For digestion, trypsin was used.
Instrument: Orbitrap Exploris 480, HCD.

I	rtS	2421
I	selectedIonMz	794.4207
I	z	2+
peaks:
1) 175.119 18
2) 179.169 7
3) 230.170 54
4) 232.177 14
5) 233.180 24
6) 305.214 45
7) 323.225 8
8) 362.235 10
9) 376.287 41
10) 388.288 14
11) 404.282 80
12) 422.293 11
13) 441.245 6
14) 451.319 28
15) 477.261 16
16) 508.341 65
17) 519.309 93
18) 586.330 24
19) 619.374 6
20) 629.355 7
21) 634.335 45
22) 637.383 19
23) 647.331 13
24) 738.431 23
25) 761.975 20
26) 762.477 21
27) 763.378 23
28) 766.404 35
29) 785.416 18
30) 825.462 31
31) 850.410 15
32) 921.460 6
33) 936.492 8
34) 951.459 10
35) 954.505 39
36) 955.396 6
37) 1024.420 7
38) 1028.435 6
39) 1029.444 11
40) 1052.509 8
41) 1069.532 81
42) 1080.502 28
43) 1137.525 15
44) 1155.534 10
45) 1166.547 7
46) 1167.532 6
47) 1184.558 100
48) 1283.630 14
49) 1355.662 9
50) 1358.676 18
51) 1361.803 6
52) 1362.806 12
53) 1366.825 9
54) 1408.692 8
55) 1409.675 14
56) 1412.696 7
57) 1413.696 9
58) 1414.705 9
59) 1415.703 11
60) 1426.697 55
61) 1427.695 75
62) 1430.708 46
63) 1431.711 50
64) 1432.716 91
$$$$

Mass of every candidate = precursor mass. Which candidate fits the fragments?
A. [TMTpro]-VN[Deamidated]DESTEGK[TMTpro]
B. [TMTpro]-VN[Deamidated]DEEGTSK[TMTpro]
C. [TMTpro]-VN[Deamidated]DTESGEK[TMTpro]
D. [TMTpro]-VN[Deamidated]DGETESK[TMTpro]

A, i.e. [TMTpro]-VN[Deamidated]DESTEGK[TMTpro].

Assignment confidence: 99%
Annotated peaks: 305.214: cleaved tag, 376.287: a1, 404.282: b1, 451.319: y1, 508.341: y2, 519.309: b2, 619.374: y3-H2O, 634.335: b3, 637.383: y3, 738.431: y4, 763.378: b4, 785.416: precursor-H2O 2+, 825.462: y5, 850.410: b5, 936.492: y6-H2O, 951.459: b6, 954.505: y6, 1052.509: y7-NH3, 1069.532: y7, 1080.502: b7, 1137.525: b8, 1166.547: y8-H2O, 1167.532: y8-NH3, 1184.558: y8